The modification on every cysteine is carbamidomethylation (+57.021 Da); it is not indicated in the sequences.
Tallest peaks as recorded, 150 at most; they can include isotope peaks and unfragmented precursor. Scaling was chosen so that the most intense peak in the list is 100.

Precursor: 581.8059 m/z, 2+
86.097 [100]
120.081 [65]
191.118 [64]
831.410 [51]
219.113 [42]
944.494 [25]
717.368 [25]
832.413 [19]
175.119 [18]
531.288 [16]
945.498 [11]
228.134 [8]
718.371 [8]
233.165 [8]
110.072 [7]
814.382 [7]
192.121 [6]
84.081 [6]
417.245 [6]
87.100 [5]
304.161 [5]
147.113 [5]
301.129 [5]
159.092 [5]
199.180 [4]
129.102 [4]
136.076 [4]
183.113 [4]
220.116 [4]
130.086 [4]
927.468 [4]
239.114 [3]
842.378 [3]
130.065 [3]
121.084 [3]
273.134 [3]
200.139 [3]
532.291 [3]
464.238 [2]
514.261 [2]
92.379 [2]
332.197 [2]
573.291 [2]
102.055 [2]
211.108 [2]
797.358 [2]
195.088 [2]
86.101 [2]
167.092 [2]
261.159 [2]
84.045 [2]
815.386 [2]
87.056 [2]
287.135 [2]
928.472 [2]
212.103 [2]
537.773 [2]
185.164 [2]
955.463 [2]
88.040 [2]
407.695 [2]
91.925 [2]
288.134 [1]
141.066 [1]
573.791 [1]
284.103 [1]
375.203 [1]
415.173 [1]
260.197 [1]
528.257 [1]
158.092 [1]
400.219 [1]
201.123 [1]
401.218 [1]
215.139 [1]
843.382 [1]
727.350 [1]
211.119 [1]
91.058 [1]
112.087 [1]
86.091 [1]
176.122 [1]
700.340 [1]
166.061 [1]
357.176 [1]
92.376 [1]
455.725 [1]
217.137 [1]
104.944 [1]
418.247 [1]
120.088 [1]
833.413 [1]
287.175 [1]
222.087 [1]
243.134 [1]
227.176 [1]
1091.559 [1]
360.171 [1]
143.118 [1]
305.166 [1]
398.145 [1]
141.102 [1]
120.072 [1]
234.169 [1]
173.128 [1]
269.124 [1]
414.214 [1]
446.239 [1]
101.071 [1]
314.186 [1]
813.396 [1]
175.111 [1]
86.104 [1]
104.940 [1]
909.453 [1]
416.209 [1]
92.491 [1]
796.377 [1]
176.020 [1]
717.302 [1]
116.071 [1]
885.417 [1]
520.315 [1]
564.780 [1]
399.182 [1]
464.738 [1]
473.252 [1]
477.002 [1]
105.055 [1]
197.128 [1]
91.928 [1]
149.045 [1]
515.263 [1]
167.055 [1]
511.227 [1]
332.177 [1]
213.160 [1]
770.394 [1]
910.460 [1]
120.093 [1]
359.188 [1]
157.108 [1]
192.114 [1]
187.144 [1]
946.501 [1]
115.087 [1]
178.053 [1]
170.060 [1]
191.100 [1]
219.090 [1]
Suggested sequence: AFINWNLER (confidence 99%)
Modifications: none
Precursor error: +3.6 ppm
Explained intensity: 83%
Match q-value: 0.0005
Protein match: GCN5-related N-acetyltransferase (Cthe_0233, A3DBZ3)
Residues: 58-66
What each peak is: 84.045 E-H2O immonium | 86.097 L/I immonium | 87.056 N immonium | 102.055 E immonium | 112.087 R-NH3 immonium | 120.081 F immonium | 121.084 F immonium 13C | 157.108 y1-H2O | 158.092 y1-NH3 | 159.092 W immonium | 175.119 y1 | 176.122 y1 13C | 191.118 a2 | 192.121 a2 13C | 200.139 internal IN-CO | 215.139 internal LE-CO | 219.113 b2 | 220.116 b2 13C | 228.134 internal IN | 233.165 internal FI-CO | 234.169 internal FI-CO 13C | 243.134 internal LE | 261.159 internal FI | 273.134 internal NW-CO | 287.135 y2-NH3 | 301.129 internal NW | 304.161 y2 | 305.166 y2 13C | 314.186 b3-H2O | 332.197 b3 | 357.176 internal NLE | 359.188 y5 2+ | 375.203 internal FIN | 400.219 y3-NH3 | 407.695 y6-NH3 2+ | 414.214 internal INW | 415.173 internal NWN | 416.209 y6 2+ | 417.245 y3 | 418.247 a4 | 446.239 b4 | 464.238 y7-NH3 2+ | 464.738 y7-NH3 2+ 13C | 514.261 y4-NH3 | 515.263 y4-NH3 13C | 528.257 internal INWN | 531.288 y4 | 532.291 y4 13C | 537.773 y8-NH3 2+ | 573.291 prec-NH3 2+ | 573.791 prec-NH3 2+ 13C | 700.340 y5-NH3 | 717.368 y5 | 718.371 y5 13C | 813.396 y6-H2O | 814.382 y6-NH3 | 815.386 y6-NH3 13C | 831.410 y6 | 832.413 y6 13C | 833.413 y6 13C2 | 927.468 y7-NH3 | 928.472 y7-NH3 13C | 944.494 y7 | 945.498 y7 13C | 946.501 y7 13C2 | 1091.559 y8

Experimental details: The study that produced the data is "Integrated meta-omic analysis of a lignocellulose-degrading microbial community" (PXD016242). Sample details: organism: SEM1b microbial consortium (Ruminiclostridium thermocellum, Coprothermobacter proteolyticus, Methanothermobacter thermautotrophicus and others); material: cells from culture; medium: spruce cellulose medium; time: 13 h. The digest was prepared with trypsin. Run on Q Exactive, fragmented with HCD.